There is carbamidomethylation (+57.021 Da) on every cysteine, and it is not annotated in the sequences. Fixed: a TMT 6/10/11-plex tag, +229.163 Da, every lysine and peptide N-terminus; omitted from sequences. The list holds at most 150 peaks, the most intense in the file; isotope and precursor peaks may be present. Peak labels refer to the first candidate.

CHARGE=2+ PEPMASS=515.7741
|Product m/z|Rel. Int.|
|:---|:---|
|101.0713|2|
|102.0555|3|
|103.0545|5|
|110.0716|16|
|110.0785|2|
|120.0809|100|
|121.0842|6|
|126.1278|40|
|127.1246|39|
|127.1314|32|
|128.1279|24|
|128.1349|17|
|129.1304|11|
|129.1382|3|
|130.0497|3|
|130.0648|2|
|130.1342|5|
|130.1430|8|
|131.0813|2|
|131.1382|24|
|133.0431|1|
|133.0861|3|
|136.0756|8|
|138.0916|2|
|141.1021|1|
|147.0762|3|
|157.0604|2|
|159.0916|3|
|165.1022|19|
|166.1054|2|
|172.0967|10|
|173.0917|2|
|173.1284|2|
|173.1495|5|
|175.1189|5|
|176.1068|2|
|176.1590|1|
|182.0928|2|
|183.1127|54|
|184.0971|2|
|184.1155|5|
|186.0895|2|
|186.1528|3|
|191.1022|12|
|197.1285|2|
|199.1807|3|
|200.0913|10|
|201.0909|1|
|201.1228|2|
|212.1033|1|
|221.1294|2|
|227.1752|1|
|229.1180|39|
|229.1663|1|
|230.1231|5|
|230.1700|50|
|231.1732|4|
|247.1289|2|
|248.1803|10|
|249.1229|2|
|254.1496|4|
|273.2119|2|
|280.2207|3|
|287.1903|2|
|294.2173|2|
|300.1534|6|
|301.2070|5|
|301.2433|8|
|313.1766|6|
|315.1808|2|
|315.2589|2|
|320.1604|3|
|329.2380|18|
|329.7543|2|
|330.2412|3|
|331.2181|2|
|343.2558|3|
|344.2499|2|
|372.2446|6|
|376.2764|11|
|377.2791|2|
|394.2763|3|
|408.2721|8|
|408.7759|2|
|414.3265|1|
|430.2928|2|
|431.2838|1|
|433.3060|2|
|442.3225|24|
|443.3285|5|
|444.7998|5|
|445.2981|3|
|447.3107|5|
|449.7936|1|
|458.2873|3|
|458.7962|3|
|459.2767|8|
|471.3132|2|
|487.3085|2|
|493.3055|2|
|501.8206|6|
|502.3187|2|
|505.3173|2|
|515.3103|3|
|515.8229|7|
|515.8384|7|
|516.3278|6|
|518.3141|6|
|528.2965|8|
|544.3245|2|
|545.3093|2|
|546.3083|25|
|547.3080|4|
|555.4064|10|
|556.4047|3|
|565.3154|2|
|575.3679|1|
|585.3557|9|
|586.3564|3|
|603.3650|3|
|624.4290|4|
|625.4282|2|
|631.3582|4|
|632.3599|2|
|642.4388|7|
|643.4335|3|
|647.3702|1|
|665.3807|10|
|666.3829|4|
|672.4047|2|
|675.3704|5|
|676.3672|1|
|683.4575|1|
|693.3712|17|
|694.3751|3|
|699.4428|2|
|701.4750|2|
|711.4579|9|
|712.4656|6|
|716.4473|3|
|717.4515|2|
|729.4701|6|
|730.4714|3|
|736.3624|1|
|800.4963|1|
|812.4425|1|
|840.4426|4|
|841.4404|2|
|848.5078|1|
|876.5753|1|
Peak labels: 120.08 imm F, 230.17 cleaved tag, 126.13 tag reporter, 127.12 tag reporter, 127.13 tag reporter, 546.31 b4+, 131.14 tag reporter, 128.13 tag reporter, 128.13 tag reporter, 693.37 b5+, 191.10 y2+, 129.13 tag reporter, 665.38 a5+, 130.14 tag reporter, 528.30 b4-H2O+, 459.28 b3+, 121.08 imm F isotope, 372.24 b2+, 518.31 a4+, 130.13 tag reporter, 301.21 b1+, 675.37 b5-H2O+, 547.31 b4+ isotope, 840.44 b6+, 231.17 cleaved tag isotope, 666.38 a5+ isotope, 320.16 y3-H2O+, 694.38 b5+ isotope, 129.14 tag reporter, 173.09 y2-H2O+, 273.21 a1+, 344.25 a2+, 841.44 b6+ isotope, 431.28 a3+
Putative peptide: AASSFFTA
Certainty: very strong
Alternative assignments: none close
PTMs: only the fixed ones
Monoisotopic mass: 1029.5334 Da
Precursor mass error: +0.2 ppm
Bonds covered: 6 of 7
Observed mass: 1029.534 Da
Peptide ends: one end was not made by the enzyme

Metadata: Organism: Canis lupus familiaris. Recorded for this sample: material: cerebrospinal fluid; multiplexed groups: intervertebral disc herniation and healthy control, with pooled internal standard. Proteolysis was carried out with trypsin. Source instrument: Q Exactive Plus.